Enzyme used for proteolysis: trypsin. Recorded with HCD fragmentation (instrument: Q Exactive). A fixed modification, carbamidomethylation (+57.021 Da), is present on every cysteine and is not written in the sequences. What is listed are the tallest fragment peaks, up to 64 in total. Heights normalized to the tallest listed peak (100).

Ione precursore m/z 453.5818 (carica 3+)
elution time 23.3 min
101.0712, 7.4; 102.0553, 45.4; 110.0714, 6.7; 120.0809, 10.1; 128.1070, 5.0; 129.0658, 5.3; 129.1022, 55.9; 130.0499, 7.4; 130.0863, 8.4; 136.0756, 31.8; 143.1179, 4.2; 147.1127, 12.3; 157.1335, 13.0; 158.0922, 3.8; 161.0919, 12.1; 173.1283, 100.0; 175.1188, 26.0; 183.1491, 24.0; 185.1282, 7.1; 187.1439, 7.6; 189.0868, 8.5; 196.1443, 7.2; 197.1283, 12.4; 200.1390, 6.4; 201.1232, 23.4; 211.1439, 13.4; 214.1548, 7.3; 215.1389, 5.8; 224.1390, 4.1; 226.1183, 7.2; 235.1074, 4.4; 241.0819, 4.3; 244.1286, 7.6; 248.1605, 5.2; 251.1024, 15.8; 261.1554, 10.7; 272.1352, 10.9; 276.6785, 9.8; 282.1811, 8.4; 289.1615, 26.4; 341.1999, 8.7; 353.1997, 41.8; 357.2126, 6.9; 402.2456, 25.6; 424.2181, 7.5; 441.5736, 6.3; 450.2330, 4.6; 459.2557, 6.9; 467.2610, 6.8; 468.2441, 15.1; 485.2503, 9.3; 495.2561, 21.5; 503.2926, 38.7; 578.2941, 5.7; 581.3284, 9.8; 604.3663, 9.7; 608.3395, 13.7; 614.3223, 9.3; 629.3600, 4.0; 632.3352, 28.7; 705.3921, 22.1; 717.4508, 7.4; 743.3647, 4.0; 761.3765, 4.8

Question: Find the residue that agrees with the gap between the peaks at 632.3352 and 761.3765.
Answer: A difference of 129.0413 is observed; it matches glutamate (E), residue mass 129.0426.

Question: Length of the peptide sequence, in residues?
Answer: Length: 11 residues.

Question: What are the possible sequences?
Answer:
1) QIKDLEETLNR, secure, 99%

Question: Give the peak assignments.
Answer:
101.0712: a1+
102.0553: imm E
158.0922: y1-NH3+
175.1188: y1+
214.1548: a2+
224.1390: b2-H2O+
272.1352: y2-NH3+
289.1615: y2+
357.2126: internal-IKD
402.2456: y3+
467.2610: b4-H2O+
468.2441: b4-NH3+
503.2926: y4+
581.3284: b5-NH3+
614.3223: y5-H2O+
632.3352: y5+
743.3647: y6-H2O+
761.3765: y6+

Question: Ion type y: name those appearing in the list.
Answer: y1, y2, y3, y4, y5 and y6.

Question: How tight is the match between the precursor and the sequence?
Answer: Error in ppm: +2.5 (calculated m/z 453.5807).

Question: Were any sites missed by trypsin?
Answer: 1: after K3.